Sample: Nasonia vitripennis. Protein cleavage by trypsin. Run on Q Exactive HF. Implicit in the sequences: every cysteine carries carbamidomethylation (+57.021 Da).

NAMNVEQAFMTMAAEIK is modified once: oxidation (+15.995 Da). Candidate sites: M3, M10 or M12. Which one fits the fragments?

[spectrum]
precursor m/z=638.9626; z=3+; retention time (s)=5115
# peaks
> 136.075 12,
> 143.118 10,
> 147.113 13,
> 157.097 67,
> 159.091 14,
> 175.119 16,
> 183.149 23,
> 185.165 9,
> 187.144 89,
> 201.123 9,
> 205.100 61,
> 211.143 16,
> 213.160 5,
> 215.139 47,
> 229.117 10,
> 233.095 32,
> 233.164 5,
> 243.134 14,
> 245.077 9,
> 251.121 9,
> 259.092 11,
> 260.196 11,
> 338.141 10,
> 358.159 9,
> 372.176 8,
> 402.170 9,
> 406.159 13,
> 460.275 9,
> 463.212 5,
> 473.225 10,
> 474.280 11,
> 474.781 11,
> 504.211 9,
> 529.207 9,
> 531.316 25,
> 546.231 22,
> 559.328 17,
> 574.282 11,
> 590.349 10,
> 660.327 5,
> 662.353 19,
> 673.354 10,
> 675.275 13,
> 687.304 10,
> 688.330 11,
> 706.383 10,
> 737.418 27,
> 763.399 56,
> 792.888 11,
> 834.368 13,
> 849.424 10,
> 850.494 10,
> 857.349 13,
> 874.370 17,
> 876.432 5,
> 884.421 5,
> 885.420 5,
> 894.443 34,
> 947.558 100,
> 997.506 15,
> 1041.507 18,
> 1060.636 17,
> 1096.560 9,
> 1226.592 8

What is seen for b5 at 546.231, y8 at 894.443 and y9 at 1041.507 fits M3 and does not fit M10. On the basis of b5 at 546.231, y7 at 763.399 and y8 at 894.443, the site that fits is M3, not M12. The site turns out to be M3: NAM[+15.9949]NVEQAFMTMAAEIK.

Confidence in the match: high
What each peak is: 147.113: y1, 260.196: y2, 460.275: y4, 529.207: b5-NH3, 531.316: y5, 546.231: b5, 662.353: y6, 675.275: b6, 763.399: y7, 857.349: b8-NH3, 874.370: b8, 876.432: y8-H2O, 894.443: y8, 1041.507: y9
Another precursor seems to contribute: TMTLEEFLPIFSEVKK, charge 3, m/z 638.01; its peaks: 233.095: b2, 590.349: y5, 737.418: y6, 947.558: y8, 1060.636: y9